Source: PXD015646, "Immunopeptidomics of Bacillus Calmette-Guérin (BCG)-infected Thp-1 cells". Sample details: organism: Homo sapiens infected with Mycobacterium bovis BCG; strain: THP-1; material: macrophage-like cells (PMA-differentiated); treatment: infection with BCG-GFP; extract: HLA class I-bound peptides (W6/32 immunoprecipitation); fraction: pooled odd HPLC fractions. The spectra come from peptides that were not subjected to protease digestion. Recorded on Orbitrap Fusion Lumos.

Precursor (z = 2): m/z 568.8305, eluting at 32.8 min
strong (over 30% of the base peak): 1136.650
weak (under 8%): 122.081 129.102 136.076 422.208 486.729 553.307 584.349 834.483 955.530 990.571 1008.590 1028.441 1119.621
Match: APLRDPALRQ (confidence 0.90)
Modified residues: none
Formula: C49H85N17O14
Calculated monoisotopic mass: 1135.6462 Da
Explained intensity: 83%
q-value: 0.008
Residues whose order the peaks leave open: A1-D5, P6-L8
Peak annotations: y(5) at 584.35; b(5) at 553.31; b(8) at 834.48; b(9) at 990.57; prec at 1136.65